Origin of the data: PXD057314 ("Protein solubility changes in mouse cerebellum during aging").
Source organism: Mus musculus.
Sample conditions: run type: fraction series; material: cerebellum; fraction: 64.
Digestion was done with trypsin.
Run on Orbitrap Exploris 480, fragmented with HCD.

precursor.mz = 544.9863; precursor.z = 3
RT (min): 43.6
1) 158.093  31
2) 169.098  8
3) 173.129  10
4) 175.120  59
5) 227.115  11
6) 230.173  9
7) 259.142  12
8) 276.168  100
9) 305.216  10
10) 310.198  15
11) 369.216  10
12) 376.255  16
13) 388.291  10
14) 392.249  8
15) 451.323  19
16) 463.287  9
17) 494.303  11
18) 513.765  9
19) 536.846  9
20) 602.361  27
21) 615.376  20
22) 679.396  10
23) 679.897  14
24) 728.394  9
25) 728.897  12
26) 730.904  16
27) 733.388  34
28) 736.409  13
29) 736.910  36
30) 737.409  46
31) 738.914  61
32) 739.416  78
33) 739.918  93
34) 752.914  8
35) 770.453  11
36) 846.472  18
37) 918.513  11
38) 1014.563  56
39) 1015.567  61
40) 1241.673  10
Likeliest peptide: (tmtpro)-ASRPALSLQETR, probability 99%
Modifications: a TMTpro tag on the N-terminus
Molecular formula: C63[13C]7H122N20[15N]2O22
Calculated mass: 1631.9280 Da
Mass error: +5.6 ppm
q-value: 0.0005
Measured neutral mass: 1631.937 Da
Order taken from the database: P4-A5, L8-E10
Peak assignments:
y1-NH3 158.093
PA internal 169.098
y1 175.120
y2-NH3 259.142
y2 276.168
intact tag 305.216
b3 2+ 310.198
PALS internal 369.216
b1 376.255
b2 463.287
b7 2+ 494.303
b3-NH3 602.361
b10 2+ 679.396
b10 2+ iso1 679.897
y6 733.388
b5-NH3 770.453
y7 846.472
y9 1014.563
y9 iso1 1015.567